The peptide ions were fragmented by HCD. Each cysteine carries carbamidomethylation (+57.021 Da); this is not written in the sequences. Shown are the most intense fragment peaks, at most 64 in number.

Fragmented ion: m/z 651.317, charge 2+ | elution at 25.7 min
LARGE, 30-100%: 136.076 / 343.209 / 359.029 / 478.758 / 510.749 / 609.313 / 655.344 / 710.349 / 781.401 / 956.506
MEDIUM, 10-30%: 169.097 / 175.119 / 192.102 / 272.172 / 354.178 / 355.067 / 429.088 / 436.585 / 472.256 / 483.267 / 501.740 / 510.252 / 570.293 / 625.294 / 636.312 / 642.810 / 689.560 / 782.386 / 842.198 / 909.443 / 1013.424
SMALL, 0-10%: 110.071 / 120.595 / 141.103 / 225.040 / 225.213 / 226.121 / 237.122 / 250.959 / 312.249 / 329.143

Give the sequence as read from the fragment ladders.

A neutral mass of 1300.619 Da follows from the precursor at m/z 651.317 with charge 2+.

Reading the y ions from the C-terminus, with water plus a proton (19.018) as the start:
y1 175.119: +156.101 = R
y2 272.172: +97.053 = P
y3 343.209: +71.037 = A
y4 472.256: +129.047 = E
y5 609.313: +137.057 = H
y6 710.349: +101.036 = T
y7 781.401: +71.052 = A
y8 909.443: +128.042 = Q
Remaining mass between the last y ion and MH+: 392.18 = a gap (residues unknown)

Together the steps give [392.18 Da]QATHEAPR, with each open stretch written as its mass.

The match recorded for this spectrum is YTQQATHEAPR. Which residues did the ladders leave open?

392.18 = YTQ (calculated 392.170)
Whole peptide: calculated 1300.616 Da, measured 1300.619.

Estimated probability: 0.99
Fragment annotation: immonium H (110.071) | immonium Y (136.076) | int AP-28 (141.103) | int AP (169.097) | y1 (175.119) | a2 (237.122) | y2 (272.172) | y3 (343.209) | y4 (472.256) | y9-18(2+) (510.252) | y9-17(2+) (510.749) | y5 (609.313) | parent-17(2+) (642.810) | y6 (710.349) | y7 (781.401) | y8 (909.443) | b9-17 (1013.424)